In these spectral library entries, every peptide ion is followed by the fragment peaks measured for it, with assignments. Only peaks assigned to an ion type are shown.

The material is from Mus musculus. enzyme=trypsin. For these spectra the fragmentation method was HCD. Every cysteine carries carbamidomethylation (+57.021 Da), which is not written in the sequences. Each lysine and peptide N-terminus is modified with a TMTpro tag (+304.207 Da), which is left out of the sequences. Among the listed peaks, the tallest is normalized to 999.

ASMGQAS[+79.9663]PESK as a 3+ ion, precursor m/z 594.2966
199.107 143 internal PE-CO
227.102 72 internal PE
305.214 89 intact tag
376.251 244 b(1)
382.726 256 y(4) 2+
445.271 71 b(2)-H2O
451.319 497 y(1)
452.755 144 y(6)-H3PO4 2+
463.283 443 b(2)
538.351 999 y(2)
566.327 107 a(3)
576.312 88 b(3)-H2O
649.382 209 y(3)-H2O
651.343 399 b(4)
667.393 509 y(3)
751.406 198 a(5)
764.446 97 y(4)
779.401 453 b(5)
850.439 56 b(6)
904.502 111 y(6)-H3PO4
919.461 122 b(7)-H3PO4
Chance of being right: 0.99

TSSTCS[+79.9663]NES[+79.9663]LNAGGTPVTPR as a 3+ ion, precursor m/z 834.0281
158.092 45 y(1)-NH3
169.133 75 internal PV-CO
175.118 116 y(1)
186.087 66 internal NA
197.128 55 internal PV
228.134 59 y(4)-NH3 2+
255.145 151 y(2)-NH3
272.171 532 y(2)
298.175 81 internal TPV
356.191 79 y(3)-NH3
373.219 282 y(3)
406.261 188 b(1)
475.283 48 b(2)-H2O
493.293 166 b(2)
562.315 122 b(3)-H2O
569.339 999 y(5)
580.325 252 b(3)
653.376 71 a(4)
663.363 233 b(4)-H2O
670.386 99 y(6)
681.372 681 b(4)
709.403 57 y(7)-H2O
727.408 317 y(7)
766.419 97 y(8)-H2O
784.429 904 y(8)
813.408 84 a(5)
841.402 128 b(5)
855.466 695 y(9)
910.424 98 b(6)-H3PO4
952.481 115 y(10)-NH3
969.508 620 y(10)
1024.467 74 b(7)-H3PO4
1082.593 92 y(11)
Chance of being right: 0.99

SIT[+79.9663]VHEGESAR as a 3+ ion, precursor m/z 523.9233
110.071 684 immonium H
158.092 70 y(1)-NH3
159.076 18 internal SA
175.119 183 y(1)
229.129 23 y(2)-NH3
237.134 22 internal VH
239.113 51 internal HE-CO
246.156 27 y(2)
249.098 31 internal HE-H2O
267.108 80 internal HE
305.214 39 intact tag
316.161 51 y(3)-NH3
333.187 187 y(3)
364.251 35 a(1)
384.174 17 y(7)-H2O 2+
392.246 356 b(1)
393.180 361 y(7) 2+
412.750 162 b(5)-H3PO4 2+
442.714 22 y(8) 2+
453.172 15 internal HEGE
462.230 43 y(4)
477.271 104 b(6)-H3PO4 2+
477.334 52 a(2)
484.232 32 y(9)-H3PO4 2+
487.319 36 b(2)-H2O
491.264 359 prec-H3PO4 3+
501.241 19 y(5)-H2O
502.224 32 y(5)-NH3
505.329 204 b(2)
505.782 31 b(7)-H3PO4 2+
519.251 784 y(5)
540.775 24 y(10)-H3PO4 2+
570.303 38 b(8)-H3PO4 2+
588.366 400 b(3)-H3PO4
613.819 17 b(9)-H3PO4 2+
630.283 153 y(6)-H2O
631.264 23 y(6)-NH3
648.293 999 y(6)
649.331 16 b(10)-H3PO4 2+
687.434 717 b(4)-H3PO4
767.341 25 y(7)-H2O
768.324 31 y(7)-NH3
785.351 565 y(7)
884.419 71 y(8)
967.456 97 y(9)-H3PO4
1080.539 83 y(10)-H3PO4
Chance of being right: 0.99

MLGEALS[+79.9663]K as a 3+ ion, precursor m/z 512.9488
305.214 152 intact tag
436.254 381 b(1)
451.319 241 y(1)
520.340 586 y(2)-H3PO4
606.359 588 b(3)
618.317 182 y(2)
633.423 287 y(3)-H3PO4
735.401 999 b(4)
788.424 118 b(5)-H2O
806.440 360 b(5)
Chance of being right: 0.99